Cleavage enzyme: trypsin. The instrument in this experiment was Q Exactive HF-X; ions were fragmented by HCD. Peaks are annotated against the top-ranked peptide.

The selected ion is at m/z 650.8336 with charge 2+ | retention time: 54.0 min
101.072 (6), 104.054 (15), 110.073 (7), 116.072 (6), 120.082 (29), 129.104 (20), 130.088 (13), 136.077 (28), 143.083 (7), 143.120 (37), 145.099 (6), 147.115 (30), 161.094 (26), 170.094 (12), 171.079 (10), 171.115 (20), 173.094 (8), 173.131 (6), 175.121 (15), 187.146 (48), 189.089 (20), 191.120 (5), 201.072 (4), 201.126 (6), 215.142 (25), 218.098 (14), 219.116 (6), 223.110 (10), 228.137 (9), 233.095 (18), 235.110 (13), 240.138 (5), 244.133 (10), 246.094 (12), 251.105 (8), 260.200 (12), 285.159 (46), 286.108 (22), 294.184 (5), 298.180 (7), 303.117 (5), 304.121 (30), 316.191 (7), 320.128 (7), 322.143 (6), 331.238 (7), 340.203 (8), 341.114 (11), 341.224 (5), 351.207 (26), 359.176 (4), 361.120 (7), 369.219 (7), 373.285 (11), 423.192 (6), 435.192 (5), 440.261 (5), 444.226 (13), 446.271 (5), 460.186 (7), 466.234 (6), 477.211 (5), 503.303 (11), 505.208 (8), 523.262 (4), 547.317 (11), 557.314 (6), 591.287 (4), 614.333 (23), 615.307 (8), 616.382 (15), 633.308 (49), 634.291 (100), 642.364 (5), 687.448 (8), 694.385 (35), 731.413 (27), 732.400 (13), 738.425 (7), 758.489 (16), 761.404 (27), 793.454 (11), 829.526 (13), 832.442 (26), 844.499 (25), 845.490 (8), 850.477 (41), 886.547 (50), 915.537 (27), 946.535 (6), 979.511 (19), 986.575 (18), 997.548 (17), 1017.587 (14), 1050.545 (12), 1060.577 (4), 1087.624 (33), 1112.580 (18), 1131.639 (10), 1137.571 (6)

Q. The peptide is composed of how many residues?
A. The peptide has 12 residues.

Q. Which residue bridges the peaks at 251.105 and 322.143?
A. Spacing 71.038 -> alanine (A), residue mass 71.037.

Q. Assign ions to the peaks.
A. 120.082 -> imm. F; 136.077 -> imm. Y; 761.404 -> y7; 832.442 -> y8; 614.333 -> y6; 979.511 -> y9; 233.095 -> b2-H2O; 175.121 -> y1; 444.226 -> y4; 1050.545 -> y10; 223.110 -> a2; 251.105 -> b2; 322.143 -> b3; 557.314 -> y5

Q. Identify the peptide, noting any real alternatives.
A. YSAFAFGLGPDR - highly likely
Probable second peptide in the scan: GINMGAANSILIK (2+), giving 147.115 -> y1; 171.115 -> b2; 260.200 -> y2; 285.159 -> b3; 373.285 -> y3; 687.448 -> y6; 758.489 -> y7; 829.526 -> y8; 886.547 -> y9; 1017.587 -> y10; 1131.639 -> y11